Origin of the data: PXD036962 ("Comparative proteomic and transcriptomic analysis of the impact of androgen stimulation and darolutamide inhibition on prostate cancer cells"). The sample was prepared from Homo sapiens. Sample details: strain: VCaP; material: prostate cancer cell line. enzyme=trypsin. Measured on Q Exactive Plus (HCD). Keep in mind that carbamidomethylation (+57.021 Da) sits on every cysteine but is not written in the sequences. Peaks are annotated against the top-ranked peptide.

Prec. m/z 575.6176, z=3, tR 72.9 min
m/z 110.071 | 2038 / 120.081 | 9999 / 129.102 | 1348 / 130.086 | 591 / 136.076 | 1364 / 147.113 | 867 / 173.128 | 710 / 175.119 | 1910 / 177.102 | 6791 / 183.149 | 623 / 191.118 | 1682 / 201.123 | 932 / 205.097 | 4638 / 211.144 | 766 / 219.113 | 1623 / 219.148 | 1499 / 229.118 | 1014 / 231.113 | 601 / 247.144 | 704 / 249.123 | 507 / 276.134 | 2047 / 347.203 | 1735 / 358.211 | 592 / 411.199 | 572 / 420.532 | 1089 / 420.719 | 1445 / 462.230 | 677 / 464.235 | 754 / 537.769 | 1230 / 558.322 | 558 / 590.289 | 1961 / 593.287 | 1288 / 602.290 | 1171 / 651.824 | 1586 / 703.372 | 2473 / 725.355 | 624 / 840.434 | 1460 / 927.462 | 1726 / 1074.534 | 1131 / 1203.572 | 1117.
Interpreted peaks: 110.071 -> Imm-H | 120.081 -> Imm-F | 175.119 -> y(1)+ | 177.102 -> a(2)+ | 191.118 -> internal FA-CO | 201.123 -> internal VE-CO | 205.097 -> b(2)+ | 219.113 -> internal FA | 219.148 -> internal FV-CO | 229.118 -> internal VE | 247.144 -> internal FV | 276.134 -> b(3)+ | 347.203 -> y(3)+ | 420.719 -> y(7)++ | 462.230 -> y(4)+ | 464.235 -> y(8)++ | 537.769 -> y(9)++ | 590.289 -> y(5)+ | 593.287 -> y(10)-H2O++ | 602.290 -> y(10)++ | 651.824 -> y(11)++ | 703.372 -> y(6)+ | 840.434 -> y(7)+ | 927.462 -> y(8)+ | 1074.534 -> y(9)+ | 1203.572 -> y(10)+
Likeliest peptide: GFAFVEFSHLQDATR, probability 0.99
Mods: none
Calculated monoisotopic mass: 1723.8318 Da
Mass error: -0.5 ppm
Backbone bonds with an ion: 12 of 14
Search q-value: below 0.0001
Source protein: RNA-binding protein 10 (RBM10, P98175)
Position in protein: 172-186
Species: Homo sapiens
Stretches of unproven order: G1-F2, A13-T14